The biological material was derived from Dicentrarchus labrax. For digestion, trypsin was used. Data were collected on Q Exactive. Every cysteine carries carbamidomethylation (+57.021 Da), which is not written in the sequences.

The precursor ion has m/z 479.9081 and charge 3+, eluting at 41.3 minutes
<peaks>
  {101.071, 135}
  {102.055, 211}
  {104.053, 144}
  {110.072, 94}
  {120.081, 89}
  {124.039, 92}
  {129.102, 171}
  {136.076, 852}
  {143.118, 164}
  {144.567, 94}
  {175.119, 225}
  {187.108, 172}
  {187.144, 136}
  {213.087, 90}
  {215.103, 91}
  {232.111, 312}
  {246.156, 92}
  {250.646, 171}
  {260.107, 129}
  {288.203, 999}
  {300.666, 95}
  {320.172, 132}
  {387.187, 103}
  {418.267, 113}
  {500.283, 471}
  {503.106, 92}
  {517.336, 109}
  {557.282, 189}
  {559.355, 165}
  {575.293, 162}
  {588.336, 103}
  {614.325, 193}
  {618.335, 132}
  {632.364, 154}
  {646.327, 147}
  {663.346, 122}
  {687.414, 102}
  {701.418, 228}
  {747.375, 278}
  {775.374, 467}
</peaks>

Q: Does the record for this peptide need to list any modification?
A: No modification to report.

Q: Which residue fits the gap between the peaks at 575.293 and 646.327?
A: Gap: 71.034 | Match: alanine (A) | Residue mass: 71.037

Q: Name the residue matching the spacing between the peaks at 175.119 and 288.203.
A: A residue mass of 113.084, that of leucine or isoleucine (L/I), matches the observed gap of 113.084.

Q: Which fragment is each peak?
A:
y1 175.119
y2 288.203
y4 500.283
y4²⁺ 250.646
y5 663.346
b2 320.172
b5 575.293
b6 646.327
b7 775.374
b5-H2O 557.282
a6 618.335
a7 747.375
PD internal 213.087
E immonium 102.055
Y immonium 136.076

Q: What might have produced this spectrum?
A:
* RYPASAEYPDLR | 99%

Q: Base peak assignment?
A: Assignment for m/z 288.203: y2, i.e. the last 2 residues (LR), charge 1+.